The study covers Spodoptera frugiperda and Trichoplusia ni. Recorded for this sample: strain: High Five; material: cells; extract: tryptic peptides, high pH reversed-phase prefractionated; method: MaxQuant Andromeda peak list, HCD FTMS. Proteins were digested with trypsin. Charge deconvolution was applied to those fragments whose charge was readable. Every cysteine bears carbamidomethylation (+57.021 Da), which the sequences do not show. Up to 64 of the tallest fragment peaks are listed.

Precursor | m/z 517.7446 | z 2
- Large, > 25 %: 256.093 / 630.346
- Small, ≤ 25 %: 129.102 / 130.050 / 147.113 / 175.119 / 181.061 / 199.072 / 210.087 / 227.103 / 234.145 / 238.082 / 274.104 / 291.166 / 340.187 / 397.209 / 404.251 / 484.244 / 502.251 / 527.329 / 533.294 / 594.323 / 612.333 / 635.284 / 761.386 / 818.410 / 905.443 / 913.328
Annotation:
147.113: y1 +K
234.145: y2 +S
291.166: y3 +G
404.251: y4 +L
533.294: y5 +E
630.346: y6 +P
761.386: y7 +M
818.410: y8 +G
905.443: y9 +S
130.050: b1 +[Acetyl]-S
274.104: b3 +SG
129.102: y1-18
612.333: y6-18
199.072: b2-18
256.093: b3-18
227.103: int. PE
340.187: int. PEL
397.209: int. PELG
484.244: int. PELGS
Match: [Acetyl]-SSGMPELGSK, probability 0.99
PTMs: acetylation on the N-terminus
Formula: C42H71N11O17S
Share of listed intensity explained: 88%
Bonds covered: 9 of 9
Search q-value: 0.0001
Neutral mass: 1033.475 Da
Residues whose order the peaks leave open: none